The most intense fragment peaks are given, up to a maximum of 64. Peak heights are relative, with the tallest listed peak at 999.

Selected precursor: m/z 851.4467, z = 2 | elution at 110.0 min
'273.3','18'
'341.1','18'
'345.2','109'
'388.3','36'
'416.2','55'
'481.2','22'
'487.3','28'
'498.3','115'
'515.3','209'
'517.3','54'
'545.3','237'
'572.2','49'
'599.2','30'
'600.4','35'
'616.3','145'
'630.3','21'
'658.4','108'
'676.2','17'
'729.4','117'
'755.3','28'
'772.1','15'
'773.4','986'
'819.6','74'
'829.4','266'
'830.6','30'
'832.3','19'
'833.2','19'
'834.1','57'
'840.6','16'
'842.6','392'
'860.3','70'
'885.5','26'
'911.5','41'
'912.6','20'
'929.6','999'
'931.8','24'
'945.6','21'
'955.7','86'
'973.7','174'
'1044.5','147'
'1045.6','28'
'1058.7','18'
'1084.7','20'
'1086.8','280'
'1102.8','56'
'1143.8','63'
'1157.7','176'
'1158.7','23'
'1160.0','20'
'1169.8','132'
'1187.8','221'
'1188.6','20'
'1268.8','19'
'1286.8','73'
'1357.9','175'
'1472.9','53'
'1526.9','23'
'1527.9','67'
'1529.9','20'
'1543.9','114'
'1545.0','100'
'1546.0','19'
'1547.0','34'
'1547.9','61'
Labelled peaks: y4 = 515.3, y5 = 616.3, y6 = 729.4, y8 = 929.6, y9 = 1044.5, y10 = 1157.7, y11 = 1286.8, y12 = 1357.9, b1 = 345.2, b2 = 416.2, b3 = 545.3, b4 = 658.4, b5 = 773.4, b6 = 860.3, b7 = 973.7, b8 = 1086.8, b9 = 1187.8, b12 = 1527.9, y4-NH3 = 498.3, y5-NH3 = 599.2, y8-H2O = 911.5, y11-H2O = 1268.8, b5-H2O = 755.3, b7-H2O = 955.7, b9-H2O = 1169.8, a2 = 388.3, a3 = 517.3, a7 = 945.6, y9 iso1 = 1045.6, y10 iso1 = 1158.7, b9 iso1 = 1188.6
Peptide matches:
- [TMT6plex]-DAELDSLLTPNER (99%)
Mods: a TMT 6/10/11-plex tag on the N-terminus
Molecular formula: C69[13C]4H121N18[15N]O27
Calculated mass: 1700.8784 Da
Precursor error: +0.3 ppm
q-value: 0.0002
Organism: Paratrimastix pyriformis
Neutral mass: 1700.879 Da
Order taken from the database: P10-E12

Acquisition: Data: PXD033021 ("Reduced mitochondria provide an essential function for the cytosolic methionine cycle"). Organism of origin: Paratrimastix pyriformis. Experimental condition: material: cells; tmt channels: differential centrifugation subcellular fractions (LOPIT). The proteins had been digested by trypsin. Fragmentation by CID; spectra measured on Orbitrap Fusion. The fragment scans are low resolution (about ±0.5 m/z).